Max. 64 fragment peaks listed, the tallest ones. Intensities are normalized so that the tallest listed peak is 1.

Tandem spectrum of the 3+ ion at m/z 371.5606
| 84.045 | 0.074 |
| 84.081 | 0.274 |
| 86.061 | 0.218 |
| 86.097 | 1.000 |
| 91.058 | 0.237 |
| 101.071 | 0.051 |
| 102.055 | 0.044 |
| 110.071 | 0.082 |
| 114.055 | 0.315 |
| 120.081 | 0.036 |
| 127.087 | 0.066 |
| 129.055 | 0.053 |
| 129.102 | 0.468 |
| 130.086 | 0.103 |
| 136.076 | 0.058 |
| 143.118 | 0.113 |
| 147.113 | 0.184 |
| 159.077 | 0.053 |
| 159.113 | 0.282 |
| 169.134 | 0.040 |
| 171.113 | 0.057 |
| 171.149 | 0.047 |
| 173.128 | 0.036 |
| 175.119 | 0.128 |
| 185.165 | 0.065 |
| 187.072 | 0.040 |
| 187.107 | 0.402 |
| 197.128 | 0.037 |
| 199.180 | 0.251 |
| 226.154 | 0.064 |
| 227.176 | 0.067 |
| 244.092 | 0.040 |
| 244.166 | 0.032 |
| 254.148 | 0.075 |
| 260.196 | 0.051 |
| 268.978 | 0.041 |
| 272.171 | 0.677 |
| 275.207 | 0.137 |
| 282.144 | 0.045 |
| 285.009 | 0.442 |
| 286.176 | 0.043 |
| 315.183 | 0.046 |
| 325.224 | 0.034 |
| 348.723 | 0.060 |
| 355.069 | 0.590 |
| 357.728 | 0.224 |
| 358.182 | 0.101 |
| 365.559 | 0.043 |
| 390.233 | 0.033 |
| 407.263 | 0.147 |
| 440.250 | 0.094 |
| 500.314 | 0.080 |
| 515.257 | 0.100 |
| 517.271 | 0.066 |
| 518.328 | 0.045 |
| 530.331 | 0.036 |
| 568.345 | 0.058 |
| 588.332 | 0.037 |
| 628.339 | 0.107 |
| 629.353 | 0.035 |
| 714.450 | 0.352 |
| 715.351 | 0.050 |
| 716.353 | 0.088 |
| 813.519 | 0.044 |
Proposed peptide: [+42.0106]-ASVVPVKDKK
Reliability: 99%
Chemical formula: C50H89N13O15 | Precursor error: -0.1 ppm | Backbone bonds with an ion: 7 of 9 | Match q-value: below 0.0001 | Observed mass: 1111.660 Da | Residues the ladder does not order: S2-V3, P5-V6
Peak labels:
y1-H2O	129.102
y3-NH3²⁺	187.107
y6	714.450
b1	114.055
imm(K-NH3)	84.081
y6²⁺	357.728
a1	86.061
y1	147.113
y7²⁺	407.263
y2	275.207
y1-NH3	130.086
int PVKD	440.250
y9²⁺	500.314
y6-H2O²⁺	348.723
int PVKDK	568.345
b3-H2O	282.144
y4	518.328
y7	813.519
p-H2O³⁺	365.559
int SVV	286.176
int PVK	325.224
y3	390.233

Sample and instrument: The study's record names Homo sapiens and Mus musculus. Protease: trypsin. Acquisition instrument: Q Exactive.